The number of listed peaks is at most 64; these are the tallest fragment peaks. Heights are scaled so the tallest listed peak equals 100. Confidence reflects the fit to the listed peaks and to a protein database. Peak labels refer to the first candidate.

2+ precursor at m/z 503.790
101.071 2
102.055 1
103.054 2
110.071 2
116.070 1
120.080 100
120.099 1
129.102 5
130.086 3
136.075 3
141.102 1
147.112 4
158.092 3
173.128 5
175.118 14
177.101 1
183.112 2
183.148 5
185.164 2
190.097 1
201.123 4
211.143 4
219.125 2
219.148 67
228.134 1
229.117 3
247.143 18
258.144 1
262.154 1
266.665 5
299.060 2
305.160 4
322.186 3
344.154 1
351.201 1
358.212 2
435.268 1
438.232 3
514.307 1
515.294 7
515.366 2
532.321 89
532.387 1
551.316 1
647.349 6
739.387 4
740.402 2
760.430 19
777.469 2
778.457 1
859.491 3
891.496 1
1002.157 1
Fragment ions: {"y1+": 175.118, "y2+": 322.186, "y3+": 435.268, "y4+": 532.321, "y4++": 266.665, "y5+": 647.349, "y6+": 760.430, "y7+": 859.491, "b2+": 247.143, "y1-NH3+": 158.092, "y2-NH3+": 305.160, "y4-H2O+": 514.307, "y4-NH3+": 515.294, "a2+": 219.148, "int PI-CO": 183.148, "int LD-CO": 201.123, "int PI": 211.143, "int LD": 229.117, "int PIF": 358.212, "imm(F)": 120.080}
Likeliest peptide: FVLDPIFR
How sure: confident, 99%
Alternatives: none
Formula: C50H75N11O11 | Theoretical neutral mass: 1005.5648 Da | Bonds covered: 7 of 7 | From protein: Elongation factor 2 (DASC09_040460, A0AAV5QQ82) | Cleavage: one end was not made by the enzyme

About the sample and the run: This one is from Saccharomycopsis capsularis. Conditions of this sample: strain: NRRL Y-17639; genotype: tRNA-Leu(CAG) deletion; material: cells; medium: YPD agar; time: 3 days vegetative growth. Digested with trypsin. Run on Q Exactive, fragmented with HCD.